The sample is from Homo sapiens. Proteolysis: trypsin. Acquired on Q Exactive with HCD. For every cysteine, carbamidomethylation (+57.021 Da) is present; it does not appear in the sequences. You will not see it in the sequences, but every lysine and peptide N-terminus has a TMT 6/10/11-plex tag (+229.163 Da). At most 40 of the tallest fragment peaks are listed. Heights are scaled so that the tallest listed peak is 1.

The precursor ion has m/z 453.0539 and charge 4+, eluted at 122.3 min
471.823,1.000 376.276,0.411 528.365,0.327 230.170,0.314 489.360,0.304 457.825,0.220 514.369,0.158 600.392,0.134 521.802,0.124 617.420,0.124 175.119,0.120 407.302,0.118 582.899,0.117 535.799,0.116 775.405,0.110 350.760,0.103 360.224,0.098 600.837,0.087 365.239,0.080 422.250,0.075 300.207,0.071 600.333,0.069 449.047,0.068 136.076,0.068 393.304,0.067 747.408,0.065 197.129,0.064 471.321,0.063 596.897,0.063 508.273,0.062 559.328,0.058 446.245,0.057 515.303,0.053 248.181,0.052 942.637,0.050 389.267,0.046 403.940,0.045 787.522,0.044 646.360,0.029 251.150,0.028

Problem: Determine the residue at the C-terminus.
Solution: Lysine, K.

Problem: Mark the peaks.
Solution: 376.276 (y1 +K); 489.360 (y2 +L); 617.420 (y3 +Q); 350.760 (b2++ +IK); 407.302 (b3++ +L); 942.637 (b4 +E); 471.823 (b4++); 528.365 (b5++ +L); 596.897 (b6++ +H); 600.392 (y3-NH3); 251.150 (int. LH); 230.170 (whole tag)

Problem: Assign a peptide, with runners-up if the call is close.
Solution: IKLELHQLK (confident, 99%)

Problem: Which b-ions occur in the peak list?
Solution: b2, b3, b4, b5 and b6.

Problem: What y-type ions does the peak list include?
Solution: y1, y2 and y3.

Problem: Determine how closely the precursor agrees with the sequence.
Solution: Error +0.5 ppm vs. calculated m/z 453.0537.